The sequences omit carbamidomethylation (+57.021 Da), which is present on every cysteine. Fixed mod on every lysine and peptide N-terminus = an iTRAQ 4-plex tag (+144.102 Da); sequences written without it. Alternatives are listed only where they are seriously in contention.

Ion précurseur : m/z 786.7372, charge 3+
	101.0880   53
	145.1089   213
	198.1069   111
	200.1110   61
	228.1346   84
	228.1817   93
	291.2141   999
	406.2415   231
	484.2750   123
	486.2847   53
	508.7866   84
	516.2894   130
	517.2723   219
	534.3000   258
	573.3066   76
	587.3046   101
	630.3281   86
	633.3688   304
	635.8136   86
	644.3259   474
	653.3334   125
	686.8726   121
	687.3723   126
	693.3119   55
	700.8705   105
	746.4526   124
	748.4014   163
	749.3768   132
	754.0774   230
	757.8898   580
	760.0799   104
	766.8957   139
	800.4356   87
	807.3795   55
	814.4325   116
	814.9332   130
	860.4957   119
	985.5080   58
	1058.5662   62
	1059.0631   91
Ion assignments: 291.2141 -> y1, 406.2415 -> y2, 534.3000 -> y3, 633.3688 -> y4, 746.4526 -> y5, 860.4957 -> y6, 693.3119 -> b9(2+), 516.2894 -> y3-H2O, 517.2723 -> y3-NH3, 484.2750 -> b3-H3PO4, 587.3046 -> b8-H3PO4(2+), 644.3259 -> b9-H3PO4(2+), 700.8705 -> b10-H3PO4(2+), 757.8898 -> b11-H3PO4(2+), 814.4325 -> b12-H3PO4(2+), 985.5080 -> b15-H3PO4(2+), 754.0774 -> precursor-H3PO4(3+), 228.1346 -> internal-NL, 145.1089 -> intact tag, 814.9332 -> b12-H3PO4(2+) 13C
Assignment: RNS[Phospho]AKGCENLNLVQDK, 0.99
Mods: phosphorylation on S3
Intensity explained: 71%
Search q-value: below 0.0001
From protein: FMR1-interacting protein NUFIP2 (Nufip2, Q5F2E7)
Organism: Mus musculus

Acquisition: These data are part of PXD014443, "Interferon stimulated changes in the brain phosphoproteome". The sample derives from Mus musculus. The sample: material: primary astrocytes; extract: singly phosphorylated peptides; fraction: 2. The enzyme used for digestion was trypsin. Run on Q Exactive.